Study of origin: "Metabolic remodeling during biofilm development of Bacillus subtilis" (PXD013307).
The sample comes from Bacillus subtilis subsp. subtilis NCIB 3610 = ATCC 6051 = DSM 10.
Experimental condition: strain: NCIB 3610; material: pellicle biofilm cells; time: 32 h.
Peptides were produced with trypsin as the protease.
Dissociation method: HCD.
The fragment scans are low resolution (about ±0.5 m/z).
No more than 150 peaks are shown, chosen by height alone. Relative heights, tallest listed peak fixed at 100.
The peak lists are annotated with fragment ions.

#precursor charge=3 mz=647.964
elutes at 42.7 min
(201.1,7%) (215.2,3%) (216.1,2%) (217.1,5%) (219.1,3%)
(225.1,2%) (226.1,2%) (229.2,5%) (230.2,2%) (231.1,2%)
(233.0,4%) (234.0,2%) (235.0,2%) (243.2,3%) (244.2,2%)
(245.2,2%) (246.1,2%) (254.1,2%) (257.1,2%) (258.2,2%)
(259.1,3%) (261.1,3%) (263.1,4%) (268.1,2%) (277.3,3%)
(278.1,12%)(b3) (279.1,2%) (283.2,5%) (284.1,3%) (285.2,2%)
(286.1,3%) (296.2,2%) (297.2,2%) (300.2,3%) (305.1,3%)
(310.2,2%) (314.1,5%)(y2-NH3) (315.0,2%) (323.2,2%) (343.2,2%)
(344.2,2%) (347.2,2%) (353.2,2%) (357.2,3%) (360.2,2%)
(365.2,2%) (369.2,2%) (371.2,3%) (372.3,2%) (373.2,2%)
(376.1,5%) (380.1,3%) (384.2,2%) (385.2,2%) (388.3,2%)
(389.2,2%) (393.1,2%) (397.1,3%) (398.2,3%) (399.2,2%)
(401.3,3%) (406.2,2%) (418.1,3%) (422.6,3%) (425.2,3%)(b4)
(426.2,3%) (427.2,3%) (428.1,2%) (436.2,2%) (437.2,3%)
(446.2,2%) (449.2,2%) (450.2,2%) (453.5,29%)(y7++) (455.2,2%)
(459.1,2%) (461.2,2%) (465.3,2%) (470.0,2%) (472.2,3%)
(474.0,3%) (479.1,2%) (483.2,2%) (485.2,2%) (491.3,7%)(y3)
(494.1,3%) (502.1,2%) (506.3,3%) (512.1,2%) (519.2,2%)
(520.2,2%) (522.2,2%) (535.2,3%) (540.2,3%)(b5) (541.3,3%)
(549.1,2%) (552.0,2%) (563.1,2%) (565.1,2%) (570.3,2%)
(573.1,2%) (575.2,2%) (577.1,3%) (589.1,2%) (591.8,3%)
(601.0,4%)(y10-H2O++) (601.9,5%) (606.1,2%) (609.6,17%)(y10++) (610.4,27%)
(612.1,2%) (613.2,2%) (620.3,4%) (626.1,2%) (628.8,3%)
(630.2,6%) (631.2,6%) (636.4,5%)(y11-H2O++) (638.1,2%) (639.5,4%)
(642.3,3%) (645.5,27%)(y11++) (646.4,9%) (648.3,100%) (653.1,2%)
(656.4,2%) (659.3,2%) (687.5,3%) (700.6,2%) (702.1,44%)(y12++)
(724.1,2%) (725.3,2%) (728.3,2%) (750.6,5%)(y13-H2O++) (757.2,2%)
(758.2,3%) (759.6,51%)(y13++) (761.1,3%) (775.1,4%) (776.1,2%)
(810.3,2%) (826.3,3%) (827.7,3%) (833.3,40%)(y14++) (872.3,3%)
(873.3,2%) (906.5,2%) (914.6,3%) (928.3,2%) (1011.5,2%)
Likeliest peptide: GGYFDLAPTDLGEN(deam)C(cam)RR (98%)
Modified residues: deamidation on N14 and carbamidomethylation on C15
Share of listed intensity explained: 35%
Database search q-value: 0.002
Neutral mass: 1940.870 Da
Order not fixed by the main ion series: G1-Y3, P8-D10, L11-N14, C15-R17